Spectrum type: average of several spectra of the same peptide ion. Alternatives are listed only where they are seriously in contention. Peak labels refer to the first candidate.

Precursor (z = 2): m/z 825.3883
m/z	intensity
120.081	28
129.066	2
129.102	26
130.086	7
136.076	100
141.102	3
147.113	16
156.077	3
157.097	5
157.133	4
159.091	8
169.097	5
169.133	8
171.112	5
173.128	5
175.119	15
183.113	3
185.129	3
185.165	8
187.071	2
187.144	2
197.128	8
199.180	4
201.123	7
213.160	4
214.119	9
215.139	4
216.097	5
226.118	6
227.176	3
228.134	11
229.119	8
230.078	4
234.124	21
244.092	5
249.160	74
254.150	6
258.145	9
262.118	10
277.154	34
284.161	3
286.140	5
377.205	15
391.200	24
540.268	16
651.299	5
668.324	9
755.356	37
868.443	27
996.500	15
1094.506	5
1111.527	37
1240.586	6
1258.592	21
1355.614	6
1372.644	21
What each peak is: 147.113 [y1 +K]; 377.205 [y3 +TE]; 540.268 [y4 +Y]; 668.324 [y5 +Q]; 755.356 [y6 +S]; 868.443 [y7 +L]; 996.500 [y8 +Q]; 1111.527 [y9 +D]; 1258.592 [y10 +F]; 277.154 [b2 +YL]; 129.102 [y1-H2O]; 130.086 [y1-NH3]; 258.145 [y2-H2O]; 651.299 [y5-NH3]; 1094.506 [y9-NH3]; 1240.586 [y10-H2O]; 1355.614 [y11-H2O]; 249.160 [a2]; 173.128 [int LS-CO]; 183.113 [int LS-H2O]; 201.123 [int LS]; 216.097 [int SQ]; 229.119 [int LN[Deamidated]]; 244.092 [int DQ]; 120.081 [immonium F]; 136.076 [immonium Y]
Peptide candidates:
* YLN[Deamidated]FDQLSQYTEK [99%]
Modified residues: deamidation on N3
Elemental formula: C75H108N16O26
Theoretical neutral mass: 1648.7621 Da
Stretches of unproven order: Y1-L2, T11-E12

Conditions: Sample source (organism): Escherichia coli. The fragments were produced by HCD.